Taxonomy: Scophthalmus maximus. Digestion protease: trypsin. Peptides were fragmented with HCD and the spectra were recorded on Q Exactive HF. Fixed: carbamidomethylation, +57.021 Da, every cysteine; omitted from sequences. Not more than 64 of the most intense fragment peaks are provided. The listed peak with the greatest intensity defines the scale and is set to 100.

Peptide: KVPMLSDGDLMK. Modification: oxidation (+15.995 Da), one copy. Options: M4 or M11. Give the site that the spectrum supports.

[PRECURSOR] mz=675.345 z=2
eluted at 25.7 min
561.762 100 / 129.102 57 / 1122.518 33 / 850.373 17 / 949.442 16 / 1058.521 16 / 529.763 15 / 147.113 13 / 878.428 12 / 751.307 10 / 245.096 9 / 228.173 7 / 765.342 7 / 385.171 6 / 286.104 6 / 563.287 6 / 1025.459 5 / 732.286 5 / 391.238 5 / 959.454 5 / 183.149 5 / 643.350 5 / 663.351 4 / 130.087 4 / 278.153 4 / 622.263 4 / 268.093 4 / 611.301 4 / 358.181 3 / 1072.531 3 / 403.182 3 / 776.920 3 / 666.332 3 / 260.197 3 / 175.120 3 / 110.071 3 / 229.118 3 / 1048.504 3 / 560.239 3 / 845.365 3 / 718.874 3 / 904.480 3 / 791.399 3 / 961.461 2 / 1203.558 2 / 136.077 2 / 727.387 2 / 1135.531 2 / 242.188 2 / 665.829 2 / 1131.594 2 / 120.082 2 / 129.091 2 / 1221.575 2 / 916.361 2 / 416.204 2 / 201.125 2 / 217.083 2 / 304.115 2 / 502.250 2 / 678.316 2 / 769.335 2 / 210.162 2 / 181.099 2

Modification at M4 explains y5+ at 563.287, y7+ at 765.342 and y8+ at 878.428; modification at M11 does not. Modification site M4, peptide KVPM[Oxidation]LSDGDLMK.

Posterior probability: 99%
Assignments: y10++ 561.762, y1-H2O+ 129.102, y10+ 1122.518, y10-CH4SO+ 1058.521, y10-CH4SO++ 529.763, y1+ 147.113, y8+ 878.428, int(PM[Oxidation]) 245.096, b2+ 228.173, y7+ 765.342, y5+ 563.287, y9+ 1025.459, y3+ 391.238, b9+ 959.454, prec-CH4SO++ 643.350, y1-NH3+ 130.087, y2+ 278.153, y11++ 611.301, int(PM[Oxidation]L) 358.181, b10+ 1072.531, prec-H2O++ 666.332, int(DL) 229.118, int(PM[Oxidation]LSD) 560.239, y9-CH4SO+ 961.461, b11+ 1203.558, y11+ 1221.575, int(LS) 201.125, y6+ 678.316, b2-H2O+ 210.162
Looks chimeric with: DTSVVVEMDNSR, charge 2, m/z 676.31; its peaks: y1+ 175.120, b2+ 217.083, b3+ 304.115, b4+ 403.182, b5+ 502.250, y5+ 622.263, y6+ 751.307, y7+ 850.373, y8+ 949.442, y9+ 1048.504